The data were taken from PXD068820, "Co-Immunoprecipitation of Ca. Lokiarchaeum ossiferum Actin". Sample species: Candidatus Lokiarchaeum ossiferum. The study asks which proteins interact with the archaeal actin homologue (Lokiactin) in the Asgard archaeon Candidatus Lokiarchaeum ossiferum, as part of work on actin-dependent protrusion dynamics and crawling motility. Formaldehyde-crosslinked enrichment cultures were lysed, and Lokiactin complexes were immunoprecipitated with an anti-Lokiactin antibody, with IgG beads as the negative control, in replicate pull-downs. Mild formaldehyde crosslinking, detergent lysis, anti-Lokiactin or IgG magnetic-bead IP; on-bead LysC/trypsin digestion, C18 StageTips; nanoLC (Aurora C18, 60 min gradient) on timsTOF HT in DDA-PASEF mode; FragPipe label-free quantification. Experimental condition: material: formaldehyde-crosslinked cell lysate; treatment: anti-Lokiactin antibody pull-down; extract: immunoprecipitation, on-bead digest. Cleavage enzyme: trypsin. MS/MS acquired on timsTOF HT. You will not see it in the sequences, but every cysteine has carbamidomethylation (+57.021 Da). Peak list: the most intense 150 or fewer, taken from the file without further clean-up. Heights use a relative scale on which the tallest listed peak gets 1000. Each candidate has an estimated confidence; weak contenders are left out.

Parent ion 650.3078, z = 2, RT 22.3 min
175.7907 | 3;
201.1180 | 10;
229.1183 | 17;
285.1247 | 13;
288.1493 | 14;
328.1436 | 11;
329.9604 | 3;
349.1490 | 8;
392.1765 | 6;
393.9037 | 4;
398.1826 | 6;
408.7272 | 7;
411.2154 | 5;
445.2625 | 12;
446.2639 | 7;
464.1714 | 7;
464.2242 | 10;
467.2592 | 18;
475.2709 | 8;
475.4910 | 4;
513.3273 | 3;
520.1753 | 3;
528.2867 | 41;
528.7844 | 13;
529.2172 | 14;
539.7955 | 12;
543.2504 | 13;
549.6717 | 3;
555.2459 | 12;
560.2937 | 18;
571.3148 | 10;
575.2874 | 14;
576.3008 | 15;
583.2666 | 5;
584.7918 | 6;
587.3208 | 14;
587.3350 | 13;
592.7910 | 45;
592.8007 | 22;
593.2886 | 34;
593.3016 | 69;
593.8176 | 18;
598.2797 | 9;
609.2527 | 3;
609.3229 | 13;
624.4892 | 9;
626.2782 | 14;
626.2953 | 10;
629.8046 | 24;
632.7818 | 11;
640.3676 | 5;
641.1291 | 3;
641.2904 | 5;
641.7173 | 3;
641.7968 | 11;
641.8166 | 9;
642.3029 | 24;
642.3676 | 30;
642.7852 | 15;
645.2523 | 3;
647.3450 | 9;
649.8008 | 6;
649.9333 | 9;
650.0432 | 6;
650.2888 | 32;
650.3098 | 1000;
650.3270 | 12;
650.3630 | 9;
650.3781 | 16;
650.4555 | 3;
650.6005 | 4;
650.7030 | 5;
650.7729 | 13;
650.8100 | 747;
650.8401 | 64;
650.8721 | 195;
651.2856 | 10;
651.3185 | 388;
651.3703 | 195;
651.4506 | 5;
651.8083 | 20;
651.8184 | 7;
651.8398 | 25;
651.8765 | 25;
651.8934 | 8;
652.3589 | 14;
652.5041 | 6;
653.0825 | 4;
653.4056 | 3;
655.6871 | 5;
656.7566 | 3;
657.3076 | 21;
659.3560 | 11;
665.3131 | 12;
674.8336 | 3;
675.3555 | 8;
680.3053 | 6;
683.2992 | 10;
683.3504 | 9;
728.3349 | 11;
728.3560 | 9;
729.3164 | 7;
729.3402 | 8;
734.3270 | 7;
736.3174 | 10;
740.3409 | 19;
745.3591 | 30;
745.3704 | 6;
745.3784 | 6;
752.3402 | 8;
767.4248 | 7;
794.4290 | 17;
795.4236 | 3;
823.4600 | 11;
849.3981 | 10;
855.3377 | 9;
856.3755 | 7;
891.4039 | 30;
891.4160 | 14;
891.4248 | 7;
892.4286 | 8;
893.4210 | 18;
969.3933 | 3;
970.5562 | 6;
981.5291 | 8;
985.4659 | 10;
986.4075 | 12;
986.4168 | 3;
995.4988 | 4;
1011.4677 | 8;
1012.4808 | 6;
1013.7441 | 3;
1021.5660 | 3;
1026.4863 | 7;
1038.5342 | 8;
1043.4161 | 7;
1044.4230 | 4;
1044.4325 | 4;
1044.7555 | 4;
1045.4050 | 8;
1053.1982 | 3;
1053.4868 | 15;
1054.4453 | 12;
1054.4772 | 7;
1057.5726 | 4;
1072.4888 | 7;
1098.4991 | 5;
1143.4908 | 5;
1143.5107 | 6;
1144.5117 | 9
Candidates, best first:
  DLYYANDNRR (prob. 99%)
Modified residues: none | Mass error: +0.5 ppm | Explained intensity: 31% | Bond coverage: 8 of 9 | Precursor neutral mass: 1298.601 Da
Marked peaks:
229.12  b2
392.18  b3
445.26  y3
446.26  y3 M+1
555.25  b4
560.29  y4
592.79  y9^2
593.29  y9^2 M+1
626.28  b5
641.29  p-H2O^2
641.80  p-NH3^2
650.31  p^2
657.31  y5-NH3
728.33  y6-NH3
729.34  y6-NH3 M+1
745.37  y6
855.34  b7
891.40  y7-NH3
969.39  b8
1053.49  y8-H2O
1054.48  y8-NH3